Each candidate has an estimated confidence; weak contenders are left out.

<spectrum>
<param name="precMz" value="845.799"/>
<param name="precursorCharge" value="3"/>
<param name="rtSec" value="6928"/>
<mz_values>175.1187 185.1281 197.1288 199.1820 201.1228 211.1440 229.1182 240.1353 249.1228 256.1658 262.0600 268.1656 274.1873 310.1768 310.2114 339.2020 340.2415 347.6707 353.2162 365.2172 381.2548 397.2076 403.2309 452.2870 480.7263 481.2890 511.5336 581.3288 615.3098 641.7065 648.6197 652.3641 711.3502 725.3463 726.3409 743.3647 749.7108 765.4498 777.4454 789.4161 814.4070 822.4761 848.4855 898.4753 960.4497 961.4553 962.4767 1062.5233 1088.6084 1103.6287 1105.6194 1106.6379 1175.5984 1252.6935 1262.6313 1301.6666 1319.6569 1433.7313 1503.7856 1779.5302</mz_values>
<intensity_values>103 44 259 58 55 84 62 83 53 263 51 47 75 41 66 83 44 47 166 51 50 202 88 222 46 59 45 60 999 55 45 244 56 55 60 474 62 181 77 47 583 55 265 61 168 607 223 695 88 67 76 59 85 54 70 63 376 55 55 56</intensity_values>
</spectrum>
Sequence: AALPVPALDLAALGSLTFAQPDEVR
Posterior probability: 99%
Next best: none in contention
PTMs: none; Intensity explained: 74%; Cleavages seen: 17 of 24; Source protein: 1-deoxy-D-xylulose 5-phosphate reductoisomerase (dxr, A1B969); Order not fixed by the main ion series: A1-L3, P6-D9, L10-A11, P21-D22
Annotated peaks: 175.1187 -> y1, 274.1873 -> y2, 403.2309 -> y3, 615.3098 -> y5, 743.3647 -> y6, 814.4070 -> y7, 961.4553 -> y8, 1062.5233 -> y9, 1175.5984 -> y10, 1262.6313 -> y11, 1319.6569 -> y12, 1503.7856 -> y14, 256.1658 -> b3, 353.2162 -> b4, 452.2870 -> b5, 848.4855 -> b9, 1103.6287 -> b12, 725.3463 -> y6-H2O, 726.3409 -> y6-NH3, 1301.6666 -> y12-H2O, 185.1281 -> int. AL, 197.1288 -> int. PV, 201.1228 -> int. SL, 211.1440 -> int. LP, 229.1182 -> int. LD, 249.1228 -> int. TF, 268.1656 -> int. VPA, 310.2114 -> int. LPV, 365.2172 -> int. PVPA, 397.2076 -> int. PALD, 581.3288 -> int. PALDLA

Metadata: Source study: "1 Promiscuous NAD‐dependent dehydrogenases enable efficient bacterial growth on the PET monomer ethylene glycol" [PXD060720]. Species sampled: Paracoccus denitrificans SD1. The sample: material: cells. Proteins were subjected to digestion with trypsin. Setup: Orbitrap Exploris 480, HCD.